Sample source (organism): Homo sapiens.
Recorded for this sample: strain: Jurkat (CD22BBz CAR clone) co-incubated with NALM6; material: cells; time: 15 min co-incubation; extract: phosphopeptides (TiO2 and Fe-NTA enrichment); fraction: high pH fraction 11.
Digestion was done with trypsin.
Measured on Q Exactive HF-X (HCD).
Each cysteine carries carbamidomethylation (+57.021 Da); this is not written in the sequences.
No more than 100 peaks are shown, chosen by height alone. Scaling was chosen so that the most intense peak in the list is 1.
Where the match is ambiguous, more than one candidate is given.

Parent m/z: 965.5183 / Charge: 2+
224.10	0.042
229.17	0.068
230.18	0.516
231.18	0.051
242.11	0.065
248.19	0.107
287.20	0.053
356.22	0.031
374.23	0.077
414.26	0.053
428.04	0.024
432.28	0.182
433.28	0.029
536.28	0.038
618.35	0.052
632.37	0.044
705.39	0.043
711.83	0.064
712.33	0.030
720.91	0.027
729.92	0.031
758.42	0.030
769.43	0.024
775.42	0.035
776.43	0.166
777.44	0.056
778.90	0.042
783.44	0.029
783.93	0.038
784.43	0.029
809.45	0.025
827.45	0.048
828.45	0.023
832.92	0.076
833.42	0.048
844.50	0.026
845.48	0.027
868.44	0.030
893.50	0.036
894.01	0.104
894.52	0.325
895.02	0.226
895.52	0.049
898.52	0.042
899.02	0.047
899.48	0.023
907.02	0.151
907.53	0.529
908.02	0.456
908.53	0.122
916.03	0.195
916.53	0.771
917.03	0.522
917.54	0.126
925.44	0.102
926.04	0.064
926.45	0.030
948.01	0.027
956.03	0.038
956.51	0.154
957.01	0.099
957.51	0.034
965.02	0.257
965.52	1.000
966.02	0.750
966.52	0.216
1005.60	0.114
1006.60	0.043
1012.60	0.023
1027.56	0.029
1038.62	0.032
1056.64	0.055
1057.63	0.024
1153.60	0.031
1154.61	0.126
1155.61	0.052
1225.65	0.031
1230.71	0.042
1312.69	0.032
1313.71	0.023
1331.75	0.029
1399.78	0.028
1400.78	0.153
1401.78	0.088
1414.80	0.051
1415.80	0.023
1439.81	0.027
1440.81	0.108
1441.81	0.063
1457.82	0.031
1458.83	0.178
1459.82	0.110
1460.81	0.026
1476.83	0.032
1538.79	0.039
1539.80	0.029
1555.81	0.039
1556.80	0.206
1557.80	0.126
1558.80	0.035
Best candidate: SGPK[Label:2H(4)]PFSAPK[Label:2H(4)]PQTS[Phospho]PSPK[Label:2H(4)] - 0.99
Formula: C83H121[2H]12N22O28P
Monoisotopic mass: 1929.0150 Da
Precursor error: +3.6 ppm
Explained intensity: 64%
Backbone bonds with an ion: 11 of 17
From protein: Adenylyl cyclase-associated protein 1 (CAP1, Q01518)
Taxon: Homo sapiens
Measured neutral mass: 1929.022 Da
Order taken from the database: S1-G2, P5-F6, P9-K10, P11-Q12, P15-S16, P17-K18
Annotated peaks:
224.10 → b3-H2O
230.18 → y2-H2O
231.18 → y2-H2O isotope
242.11 → b3
248.19 → y2
287.20 → int. GPK[Label:2H(4)]
356.22 → b4-H2O
374.23 → b4
414.26 → y4-H2O
432.28 → y4
433.28 → y4 isotope
618.35 → b6
632.37 → int. PK[Label:2H(4)]PFSA
705.39 → b7
729.92 → y14-H3PO4 2+
758.42 → b8-H2O
776.43 → b8
778.90 → y14 2+
827.45 → y8-H3PO4
832.92 → b16-H2O 2+
844.50 → y16-H3PO4 2+
893.50 → y16 2+
916.53 → p-H3PO4 2+
917.03 → p-H3PO4 2+ isotope
917.54 → p-H3PO4 2+ 2nd isotope
925.44 → y8
956.51 → p-H2O 2+
957.01 → p-H2O 2+ isotope
957.51 → p-H2O 2+ 2nd isotope
965.52 → p 2+
966.02 → p 2+ isotope
966.52 → p 2+ 2nd isotope
1005.60 → b10
1006.60 → b10 isotope
1056.64 → y10-H3PO4
1057.63 → y10-H3PO4 isotope
1154.61 → y10
1155.61 → y10 isotope
1225.65 → y11
1230.71 → b12
1312.69 → y12
1331.75 → b13
1400.78 → b14-H3PO4
1401.78 → b14-H3PO4 isotope
1458.83 → y14-H3PO4
1538.79 → y14-H2O
1539.80 → y14-H2O isotope
1556.80 → y14
1557.80 → y14 isotope
1558.80 → y14 2nd isotope